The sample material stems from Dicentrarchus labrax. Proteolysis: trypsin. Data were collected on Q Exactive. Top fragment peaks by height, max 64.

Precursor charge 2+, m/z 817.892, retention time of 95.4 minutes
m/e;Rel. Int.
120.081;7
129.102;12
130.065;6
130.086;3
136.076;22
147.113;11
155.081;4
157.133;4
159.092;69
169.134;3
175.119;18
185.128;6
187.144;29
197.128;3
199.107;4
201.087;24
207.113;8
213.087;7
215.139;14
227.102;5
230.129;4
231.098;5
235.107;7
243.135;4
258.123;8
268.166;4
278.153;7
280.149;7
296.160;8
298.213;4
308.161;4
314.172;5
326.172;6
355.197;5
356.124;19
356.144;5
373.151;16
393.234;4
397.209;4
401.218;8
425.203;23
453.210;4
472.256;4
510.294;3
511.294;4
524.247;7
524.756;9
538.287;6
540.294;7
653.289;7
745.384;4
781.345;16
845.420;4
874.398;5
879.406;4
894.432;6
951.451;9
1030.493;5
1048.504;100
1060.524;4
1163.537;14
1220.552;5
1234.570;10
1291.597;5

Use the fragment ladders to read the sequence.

The precursor m/z of 817.892 at charge 2+ translates to a neutral mass of 1633.769 Da.

y ions in order from the C-terminus, measured from water plus a proton (19.018):
y1 175.119: +156.101 = R
y3 453.210: +278.091 = a gap that fits D + Y, or F + M, or M + M(+15.99) (order open)
y4 524.247: +71.037 = A
y5 653.289: +129.042 = E
y6 781.345: +128.056 = Q
y7 894.432: +113.087 = L/I
y8 951.451: +57.019 = G
y9 1048.504: +97.053 = P
y10 1163.537: +115.033 = D
y11 1234.570: +71.033 = A
Delta mass, final y ion to intact peptide (MH+): 400.21 = an unassigned stretch

b ladder as read from the N-terminus, with a proton (1.007) as the base:
b2 215.139: +214.132 = a gap that fits L/I + T (order open)
b3 401.218: +186.079 = W
b4 472.256: +71.038 = A

What the steps support is <gap 214.132>WADPGLQEA<gap 278.091>R; they leave the rest open. L = Leu or Ile.

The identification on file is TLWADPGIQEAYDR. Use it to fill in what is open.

214.132: TL, 214.132 by calculation
278.091: YD, 278.090 by calculation
Total: 1633.774 Da calculated, 1633.769 Da from the precursor.

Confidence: 99%
Fragment ions: 175.119: y1; 453.210: y3; 524.247: y4; 653.289: y5; 781.345: y6; 894.432: y7; 951.451: y8; 1048.504: y9; 524.756: y9(2+); 1163.537: y10; 1234.570: y11; 215.139: b2; 401.218: b3; 472.256: b4; 1030.493: y9-H2O; 197.128: b2-H2O; 187.144: a2; 155.081: internal PG; 201.087: internal EA; 207.113: internal AY-CO; 213.087: internal DP; 230.129: internal WA-CO; 235.107: internal AY; 258.123: internal WA; 268.166: internal PGI; 373.151: internal WAD; 136.076: imm(Y); 159.092: imm(W)